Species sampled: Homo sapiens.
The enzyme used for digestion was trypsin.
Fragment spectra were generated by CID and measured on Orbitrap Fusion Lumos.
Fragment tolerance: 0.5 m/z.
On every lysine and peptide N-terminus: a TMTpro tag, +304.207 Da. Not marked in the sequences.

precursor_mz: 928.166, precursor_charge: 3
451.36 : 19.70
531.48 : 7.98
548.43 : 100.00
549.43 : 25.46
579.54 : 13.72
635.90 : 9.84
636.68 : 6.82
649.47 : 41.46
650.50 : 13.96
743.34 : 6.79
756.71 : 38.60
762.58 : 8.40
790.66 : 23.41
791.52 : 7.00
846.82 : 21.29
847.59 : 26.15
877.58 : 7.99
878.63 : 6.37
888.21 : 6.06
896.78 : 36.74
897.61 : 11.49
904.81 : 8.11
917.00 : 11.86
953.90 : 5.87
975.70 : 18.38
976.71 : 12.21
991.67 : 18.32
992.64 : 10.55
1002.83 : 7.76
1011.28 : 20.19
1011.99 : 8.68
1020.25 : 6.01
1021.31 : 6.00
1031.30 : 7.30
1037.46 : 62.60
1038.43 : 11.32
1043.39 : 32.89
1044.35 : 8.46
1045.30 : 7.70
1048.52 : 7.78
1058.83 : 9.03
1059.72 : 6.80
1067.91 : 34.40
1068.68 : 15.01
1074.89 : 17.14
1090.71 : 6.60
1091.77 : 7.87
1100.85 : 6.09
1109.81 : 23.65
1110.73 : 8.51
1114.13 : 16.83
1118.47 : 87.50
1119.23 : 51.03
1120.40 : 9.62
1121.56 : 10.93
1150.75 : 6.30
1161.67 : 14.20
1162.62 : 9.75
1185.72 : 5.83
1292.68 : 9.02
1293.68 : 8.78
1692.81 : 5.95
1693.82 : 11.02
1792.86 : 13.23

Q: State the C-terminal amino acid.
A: Lysine, symbol K.

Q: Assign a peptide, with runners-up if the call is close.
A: LIDSLEWMDDGLVNDITPK 99%

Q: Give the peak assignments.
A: y1 at 451.36; y2 at 548.43; y2 M+1 at 549.43; y3 at 649.47; y3 M+1 at 650.50; y4 at 762.58; b11^2+ at 790.66; b12^2+ at 846.82; y5 at 877.58; b13^2+ at 896.78; y13^2+ at 904.81; b6 at 975.70; b6 M+1 at 976.71; y6 at 991.67; y6 M+1 at 992.64; b15^2+ at 1011.28; b16-H2O^2+ at 1058.83; b16^2+ at 1067.91; y7 at 1090.71; b17^2+ at 1118.47; b7 at 1161.67; b7 M+1 at 1162.62; y8-H2O at 1185.72; b8 at 1292.68; b8 M+1 at 1293.68; b12 at 1692.81

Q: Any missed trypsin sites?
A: Zero missed sites.

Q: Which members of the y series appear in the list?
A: y1, y2, y3, y4, y5, y6, y7 and y13.

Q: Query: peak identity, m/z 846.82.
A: The ion b12^2+ accounts for m/z 846.82: the first 12 residues (LIDSLEWMDDGL), charge 2+.

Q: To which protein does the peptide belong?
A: Fatty acyl-CoA reductase 1 (FAR1, Q8WVX9), residues 177 to 195.